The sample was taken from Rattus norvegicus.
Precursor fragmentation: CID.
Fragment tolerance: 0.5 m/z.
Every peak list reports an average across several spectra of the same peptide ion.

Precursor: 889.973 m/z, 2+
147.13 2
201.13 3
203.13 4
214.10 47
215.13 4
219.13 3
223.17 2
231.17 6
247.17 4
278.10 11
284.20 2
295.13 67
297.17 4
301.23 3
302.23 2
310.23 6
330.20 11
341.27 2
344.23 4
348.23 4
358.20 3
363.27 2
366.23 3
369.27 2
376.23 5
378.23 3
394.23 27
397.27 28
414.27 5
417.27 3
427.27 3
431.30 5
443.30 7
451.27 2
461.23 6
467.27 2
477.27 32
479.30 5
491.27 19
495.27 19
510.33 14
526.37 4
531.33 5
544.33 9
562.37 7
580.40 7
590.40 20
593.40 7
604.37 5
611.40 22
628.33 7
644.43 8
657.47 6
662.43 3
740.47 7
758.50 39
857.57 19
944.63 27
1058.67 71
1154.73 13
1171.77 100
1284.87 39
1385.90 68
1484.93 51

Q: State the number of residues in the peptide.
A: 15 residues long.

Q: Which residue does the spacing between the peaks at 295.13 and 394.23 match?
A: The gap comes to 99.10. The residue that fits is valine (V), residue mass 99.07.

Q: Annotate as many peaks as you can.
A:
147.13  y1 +K
310.23  y2 +Y
397.27  y3 +S
510.33  y4 +I
611.40  y5 +T
758.50  y6 +F
857.57  y7 +V
944.63  y8 +S
1058.67  y9 +N
1171.77  y10 +L
1284.87  y11 +I
1385.90  y12 +T
1484.93  y13 +V
295.13  b2 +FM(+15.99)
394.23  b3 +V
495.27  b4 +T
593.40  y5-H2O
740.47  y6-H2O
1154.73  y10-NH3
376.23  b3-H2O
477.27  b4-H2O
590.40  b5-H2O
366.23  a3
467.27  a4
580.40  a5

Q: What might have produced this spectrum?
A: FM(+15.99)VTILNSVFTISYK [confident]

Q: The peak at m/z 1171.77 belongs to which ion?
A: Identity of m/z 1171.77: y10 - the last 10 residues (LNSVFTISYK), charge 1+.

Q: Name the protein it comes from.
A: NADPH-dependent 3-keto-steroid reductase Hsd3b5 (Hsd3b5, P27364), residues 318 to 332.

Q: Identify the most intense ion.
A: The signal at m/z 1171.77 corresponds to y10, namely the last 10 residues (LNSVFTISYK), charge 1+.